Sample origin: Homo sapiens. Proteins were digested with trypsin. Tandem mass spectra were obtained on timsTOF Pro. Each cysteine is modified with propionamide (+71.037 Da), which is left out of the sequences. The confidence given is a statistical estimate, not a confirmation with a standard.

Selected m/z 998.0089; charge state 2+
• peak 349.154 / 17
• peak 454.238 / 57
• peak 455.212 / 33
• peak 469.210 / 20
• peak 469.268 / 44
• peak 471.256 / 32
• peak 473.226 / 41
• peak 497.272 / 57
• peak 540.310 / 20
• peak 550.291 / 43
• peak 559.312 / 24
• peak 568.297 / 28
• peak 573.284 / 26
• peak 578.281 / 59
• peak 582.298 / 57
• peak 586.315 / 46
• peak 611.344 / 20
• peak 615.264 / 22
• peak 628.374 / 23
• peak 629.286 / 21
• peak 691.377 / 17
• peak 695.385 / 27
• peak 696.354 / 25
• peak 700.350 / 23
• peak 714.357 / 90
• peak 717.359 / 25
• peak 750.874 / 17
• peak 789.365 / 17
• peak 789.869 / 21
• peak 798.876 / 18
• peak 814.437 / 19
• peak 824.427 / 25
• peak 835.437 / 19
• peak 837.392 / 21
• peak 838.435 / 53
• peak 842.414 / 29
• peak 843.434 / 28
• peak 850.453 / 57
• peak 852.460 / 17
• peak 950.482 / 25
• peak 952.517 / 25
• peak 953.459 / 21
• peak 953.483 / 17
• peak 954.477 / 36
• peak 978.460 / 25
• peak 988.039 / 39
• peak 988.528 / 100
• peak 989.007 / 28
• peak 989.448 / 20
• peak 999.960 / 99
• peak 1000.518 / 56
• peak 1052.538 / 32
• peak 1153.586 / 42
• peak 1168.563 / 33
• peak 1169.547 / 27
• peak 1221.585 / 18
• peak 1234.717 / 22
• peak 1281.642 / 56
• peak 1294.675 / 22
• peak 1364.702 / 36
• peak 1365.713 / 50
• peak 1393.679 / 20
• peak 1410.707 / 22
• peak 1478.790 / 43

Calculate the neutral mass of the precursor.
1994.003 Da, the result of (m/z minus 1.00728) times 2.

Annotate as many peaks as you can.
454.238: y4, 582.298: y5, 695.385: y6, 824.427: y7, 953.459: y8, 1052.538: y9, 1153.586: y10, 1281.642: y11, 473.226: b4, 586.315: b5, 714.357: b6, 842.414: b7, 455.212: b4-H2O, 568.297: b5-H2O, 696.354: b6-H2O, 989.007: p-H2O++, 471.256: int. TLQQ

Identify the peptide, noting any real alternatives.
{"ELETLQQTVEELQAQVH": 0.99}

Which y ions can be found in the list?
y4, y5, y6, y7, y8, y9, y10 and y11.